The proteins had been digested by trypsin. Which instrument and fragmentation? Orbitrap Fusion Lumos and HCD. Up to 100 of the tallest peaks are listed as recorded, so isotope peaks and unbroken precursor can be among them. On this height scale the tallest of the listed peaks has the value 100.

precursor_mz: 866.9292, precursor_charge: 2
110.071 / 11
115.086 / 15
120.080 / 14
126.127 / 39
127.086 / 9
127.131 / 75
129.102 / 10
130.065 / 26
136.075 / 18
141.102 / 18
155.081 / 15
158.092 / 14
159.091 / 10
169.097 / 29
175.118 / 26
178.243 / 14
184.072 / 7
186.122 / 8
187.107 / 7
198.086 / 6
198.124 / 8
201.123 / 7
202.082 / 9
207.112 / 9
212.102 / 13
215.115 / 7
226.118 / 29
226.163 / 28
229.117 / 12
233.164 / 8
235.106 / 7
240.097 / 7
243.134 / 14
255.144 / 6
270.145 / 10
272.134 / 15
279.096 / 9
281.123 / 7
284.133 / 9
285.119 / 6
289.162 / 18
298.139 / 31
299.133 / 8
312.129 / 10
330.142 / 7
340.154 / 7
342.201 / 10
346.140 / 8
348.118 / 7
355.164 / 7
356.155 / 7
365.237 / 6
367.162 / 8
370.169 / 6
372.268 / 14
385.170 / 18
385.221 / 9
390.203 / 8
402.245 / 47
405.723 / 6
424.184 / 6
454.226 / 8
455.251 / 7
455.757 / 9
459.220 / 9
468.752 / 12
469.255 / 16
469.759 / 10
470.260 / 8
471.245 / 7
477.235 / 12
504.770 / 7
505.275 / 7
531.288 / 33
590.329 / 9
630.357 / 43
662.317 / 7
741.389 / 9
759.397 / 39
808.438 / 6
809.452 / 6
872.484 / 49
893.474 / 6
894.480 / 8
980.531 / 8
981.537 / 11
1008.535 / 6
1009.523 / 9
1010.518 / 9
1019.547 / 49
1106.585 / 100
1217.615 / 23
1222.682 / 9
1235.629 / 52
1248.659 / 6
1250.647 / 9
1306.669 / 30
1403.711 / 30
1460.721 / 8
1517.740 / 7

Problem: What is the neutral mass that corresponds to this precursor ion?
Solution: Take the m/z, subtract 1.00728, multiply what remains by 2, and you get 1731.844 Da.

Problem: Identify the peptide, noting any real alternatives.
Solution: AGSGGPAESFLEVELGGR
Conf.: firm

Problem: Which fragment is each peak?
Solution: imm(F) (120.080), int GP-28 (127.086), int PA-28 (141.102), int GP (155.081), y1-17 (158.092), int PA (169.097), y1 (175.118), int GSG-18 (184.072), b3-18 (198.086), int EV-28 (201.123), int GSG (202.082), int SF-28 (207.112), int GGP (212.102), y2-17 (215.115), int GPA (226.118), int EV (229.117), int SF (235.106), int LE (243.134), y3-17 (272.134), y3 (289.162), int PAE (298.139), int SGGP (299.133), b5-18 (312.129), b5 (330.142), int LEV (342.201), int GPAE (355.164), int PAES (385.170), y4-17 (385.221), int FLE (390.203), y4 (402.245), int LEVE (471.245), int ESFL (477.235), y5 (531.288), y6 (630.357), y7-18 (741.389), y7 (759.397), y8 (872.484), y9 (1019.547), y10 (1106.585), y11-18 (1217.615), y11 (1235.629), y12 (1306.669), y13 (1403.711), y14 (1460.721), y15 (1517.740)

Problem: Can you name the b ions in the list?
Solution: b5.

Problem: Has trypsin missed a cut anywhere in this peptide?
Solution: There are none.